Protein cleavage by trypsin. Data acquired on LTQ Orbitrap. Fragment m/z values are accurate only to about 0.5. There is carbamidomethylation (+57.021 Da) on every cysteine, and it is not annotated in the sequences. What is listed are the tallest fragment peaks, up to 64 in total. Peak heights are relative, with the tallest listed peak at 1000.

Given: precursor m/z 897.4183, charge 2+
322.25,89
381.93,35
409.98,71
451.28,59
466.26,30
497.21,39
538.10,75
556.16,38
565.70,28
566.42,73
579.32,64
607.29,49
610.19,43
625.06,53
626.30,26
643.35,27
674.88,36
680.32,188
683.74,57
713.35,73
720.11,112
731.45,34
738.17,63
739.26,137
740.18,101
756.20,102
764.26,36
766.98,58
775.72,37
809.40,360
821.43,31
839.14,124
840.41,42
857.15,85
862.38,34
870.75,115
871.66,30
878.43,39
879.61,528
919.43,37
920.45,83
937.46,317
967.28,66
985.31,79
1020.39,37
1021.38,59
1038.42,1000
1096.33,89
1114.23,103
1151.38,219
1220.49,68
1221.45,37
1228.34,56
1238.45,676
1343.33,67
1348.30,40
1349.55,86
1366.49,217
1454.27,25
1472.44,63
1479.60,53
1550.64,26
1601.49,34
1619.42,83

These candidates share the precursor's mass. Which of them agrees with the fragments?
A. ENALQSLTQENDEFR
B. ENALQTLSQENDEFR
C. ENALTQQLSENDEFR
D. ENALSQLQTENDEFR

A
b and y ions matched to peaks: 25 for A, 21 for B, 17 for C and 21 for D.

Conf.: high
Peak assignments:
322.25: y(2)
409.98: b(4)-18
451.28: y(3)
538.10: b(5)-18
556.16: b(5)
625.06: b(6)-18
643.35: b(6)
680.32: y(5)
683.74: y(11)^2+
738.17: b(7)-18
739.26: b(7)-17
756.20: b(7)
775.72: y(13)^2+
809.40: y(6)
839.14: b(8)-18
840.41: b(8)-17
857.15: b(8)
919.43: y(7)-18
937.46: y(7)
967.28: b(9)-18
985.31: b(9)
1020.39: y(8)-18
1021.38: y(8)-17
1038.42: y(8)
1096.33: b(10)-18
1114.23: b(10)
1151.38: y(9)
1220.49: y(10)-18
1228.34: b(11)
1238.45: y(10)
1343.33: b(12)
1349.55: y(11)-17
1366.49: y(11)
1472.44: b(13)
1479.60: y(12)
1550.64: y(13)
1601.49: b(14)-18
1619.42: b(14)